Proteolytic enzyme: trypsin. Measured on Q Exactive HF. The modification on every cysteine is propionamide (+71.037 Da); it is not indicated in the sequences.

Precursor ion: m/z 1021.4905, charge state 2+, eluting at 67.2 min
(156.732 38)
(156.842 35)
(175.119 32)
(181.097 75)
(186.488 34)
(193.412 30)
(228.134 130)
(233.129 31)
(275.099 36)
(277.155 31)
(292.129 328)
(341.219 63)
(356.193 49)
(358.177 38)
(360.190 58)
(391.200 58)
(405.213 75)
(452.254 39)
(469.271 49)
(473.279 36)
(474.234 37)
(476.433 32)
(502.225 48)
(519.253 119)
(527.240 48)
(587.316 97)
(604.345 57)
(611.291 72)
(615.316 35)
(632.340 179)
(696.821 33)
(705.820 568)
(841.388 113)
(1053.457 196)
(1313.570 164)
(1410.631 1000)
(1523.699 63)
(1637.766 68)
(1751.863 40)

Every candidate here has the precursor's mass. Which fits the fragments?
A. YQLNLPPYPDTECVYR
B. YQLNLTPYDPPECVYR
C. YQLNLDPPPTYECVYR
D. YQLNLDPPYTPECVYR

YQLNLPPYPDTECVYR, option A. Matching the b and y ions to the spectrum gives 14 for A, 10 for B, 10 for C and 10 for D.

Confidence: 99%
Marked peaks:
- 175.119: y1
- 228.134: internal LN
- 275.099: b2-17
- 292.129: b2
- 341.219: internal LNL
- 356.193: internal QLN
- 358.177: internal PPY
- 405.213: b3
- 502.225: b4-17
- 519.253: b4
- 527.240: y8^2
- 604.345: a5
- 611.291: y4
- 615.316: b5-17
- 632.340: b5
- 696.821: y11-18^2
- 705.820: y11^2
- 841.388: y6
- 1053.457: y8
- 1313.570: y10
- 1410.631: y11
- 1523.699: y12
- 1637.766: y13